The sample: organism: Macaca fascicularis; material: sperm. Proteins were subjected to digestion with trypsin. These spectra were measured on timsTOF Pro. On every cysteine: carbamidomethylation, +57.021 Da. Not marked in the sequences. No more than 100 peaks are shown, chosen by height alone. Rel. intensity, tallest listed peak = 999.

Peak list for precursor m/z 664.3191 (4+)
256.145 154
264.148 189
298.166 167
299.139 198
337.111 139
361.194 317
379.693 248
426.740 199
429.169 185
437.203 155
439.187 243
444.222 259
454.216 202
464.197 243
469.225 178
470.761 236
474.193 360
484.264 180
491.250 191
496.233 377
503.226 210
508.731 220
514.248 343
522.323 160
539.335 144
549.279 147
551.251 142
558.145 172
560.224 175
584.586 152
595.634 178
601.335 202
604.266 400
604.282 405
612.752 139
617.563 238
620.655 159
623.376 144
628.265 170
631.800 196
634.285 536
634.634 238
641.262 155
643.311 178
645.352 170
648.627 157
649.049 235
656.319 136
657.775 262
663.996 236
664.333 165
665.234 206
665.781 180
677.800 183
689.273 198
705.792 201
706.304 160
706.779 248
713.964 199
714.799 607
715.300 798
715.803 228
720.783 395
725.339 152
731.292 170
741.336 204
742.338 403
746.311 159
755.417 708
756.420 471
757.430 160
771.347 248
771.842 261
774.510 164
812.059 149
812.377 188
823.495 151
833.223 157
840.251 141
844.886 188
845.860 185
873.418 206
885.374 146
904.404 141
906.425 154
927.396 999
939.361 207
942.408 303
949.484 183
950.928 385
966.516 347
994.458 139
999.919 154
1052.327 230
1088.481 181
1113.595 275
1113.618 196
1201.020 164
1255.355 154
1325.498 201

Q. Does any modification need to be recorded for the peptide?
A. Modifications to report: none.

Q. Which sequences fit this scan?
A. KIPSITDPNFINNCLDAHNEWR, probability 0.99

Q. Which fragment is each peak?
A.
361.194 y2
426.740 b8²⁺
464.197 y7²⁺
474.193 int. DPNF
514.248 int. PSITD
522.323 b5-NH3
604.282 y4
623.376 b6-NH3
657.775 y10²⁺
705.792 y11-H2O²⁺
706.304 y11-NH3²⁺
714.799 y11²⁺
715.300 y11²⁺ isotope
715.803 y11²⁺ 2nd isotope
741.336 y5
755.417 b7
756.420 b7 isotope
757.430 b7 2nd isotope
771.347 y12²⁺
771.842 y12²⁺ isotope
812.377 y6
844.886 y13²⁺
927.396 y7
949.484 b9-NH3
966.516 b9
1113.595 b10

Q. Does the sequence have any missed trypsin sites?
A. Missed cleavages: 1; C-terminal to K1.

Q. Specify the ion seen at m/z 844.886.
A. The peak at m/z 844.886 comes from y13²⁺, that is, the last 13 residues (FINNCLDAHNEWR), charge 2+.

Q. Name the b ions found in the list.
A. b7, b8, b9 and b10.

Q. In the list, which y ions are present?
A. y2, y4, y5, y6, y7, y10, y11, y12 and y13.